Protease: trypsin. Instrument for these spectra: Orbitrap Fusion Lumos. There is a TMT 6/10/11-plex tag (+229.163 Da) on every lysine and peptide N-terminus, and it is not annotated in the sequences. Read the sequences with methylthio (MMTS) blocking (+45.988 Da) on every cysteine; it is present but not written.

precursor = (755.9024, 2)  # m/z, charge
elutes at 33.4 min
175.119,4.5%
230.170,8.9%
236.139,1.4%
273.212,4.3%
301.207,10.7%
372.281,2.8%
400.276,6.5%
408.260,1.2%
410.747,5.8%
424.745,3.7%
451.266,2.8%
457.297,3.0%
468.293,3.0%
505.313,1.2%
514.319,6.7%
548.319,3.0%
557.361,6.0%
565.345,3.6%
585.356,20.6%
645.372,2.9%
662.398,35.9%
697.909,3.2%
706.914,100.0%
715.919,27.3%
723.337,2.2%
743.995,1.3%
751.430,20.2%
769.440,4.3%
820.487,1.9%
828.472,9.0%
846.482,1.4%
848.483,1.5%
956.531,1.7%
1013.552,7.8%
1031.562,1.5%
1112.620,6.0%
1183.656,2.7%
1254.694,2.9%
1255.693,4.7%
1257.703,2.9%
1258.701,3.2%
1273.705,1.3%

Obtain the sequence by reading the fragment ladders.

With a charge of 2+, the precursor at m/z 755.9024 amounts to 1509.790 Da as a neutral molecule.

y series (read from the C-terminus; start 19.018, water plus a proton):
y1 175.119: +156.101 = R
y 468.293: +293.174 = a gap, perhaps H + R
y 565.345: +97.052 = P
y 662.398: +97.053 = P
Gap from the last y ion to MH+: 848.40 = a gap (residues unknown)

We read the b series from the N-terminus, starting from a proton (1.007):
b1 301.207: +300.200 = A with the terminal +229.16
b2 400.276: +99.069 = V
b3 457.297: +57.021 = G
b4 514.319: +57.022 = G
b5 585.356: +71.037 = A

Given the precursor mass, the b ion at 585.356 and the y ion at 662.398 break bonds that are 264.05 apart: a gap (residues unknown)

Partial sequence: AVGGA[264.05 Da]PP[293.174 Da]R.

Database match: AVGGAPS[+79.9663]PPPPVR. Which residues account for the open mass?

PS[+79.9663] accounts for the 264.05 gap (calc. 264.051).
PPV accounts for the 293.174 gap (calc. 293.174).
Whole peptide: calculated 1509.791 Da, measured 1509.790.

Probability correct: 99%
Assigned peaks:
| m/z | ion |
|---|---|
| 706.91 | precursor-H3PO4(2+) |
| 662.40 | y6 |
| 585.36 | b5 |
| 751.43 | b7-H3PO4 |
| 301.21 | b1 |
| 828.47 | y8-H3PO4 |
| 230.17 | intact tag |
| 1013.55 | y11-H3PO4 |
| 514.32 | b4 |
| 400.28 | b2 |
| 1112.62 | y12-H3PO4 |
| 557.36 | a5 |
| 175.12 | y1 |
| 273.21 | a1 |
| 565.35 | y5 |
| 548.32 | y5-NH3 |
| 468.29 | y4 |
| 457.30 | b3 |
| 645.37 | y6-NH3 |
| 451.27 | y4-NH3 |
| 372.28 | a2 |
| 956.53 | y10-H3PO4 |
| 848.48 | b8-H3PO4 |